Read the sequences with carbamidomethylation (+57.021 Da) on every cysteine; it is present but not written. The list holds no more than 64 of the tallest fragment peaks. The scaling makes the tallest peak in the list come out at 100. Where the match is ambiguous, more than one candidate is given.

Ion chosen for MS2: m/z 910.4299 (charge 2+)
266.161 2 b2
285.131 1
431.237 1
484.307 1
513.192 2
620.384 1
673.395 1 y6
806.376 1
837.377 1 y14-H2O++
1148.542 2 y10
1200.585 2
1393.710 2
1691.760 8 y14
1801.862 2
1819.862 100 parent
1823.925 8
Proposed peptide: KHFVCEGCEQLLSGR
Assignment confidence: 90%
Mods: only the fixed ones | Precursor mass error: -2.9 ppm | Intensity explained: 84% | Bond coverage: 4 of 14 | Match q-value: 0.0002 | Protein: LIM and cysteine-rich domains protein 1 (LMCD1, Q9NZU5) | Observed mass: 1818.845 Da | Residues the ladder does not order: F3-C5, E6-E9, Q10-R15

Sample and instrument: The sample was prepared from Homo sapiens. Proteins were subjected to digestion with trypsin. The mass spectrometer used for acquisition was timsTOF Pro. Multiply charged fragments may be listed at their singly charged m/z, since the data were charge-deconvoluted.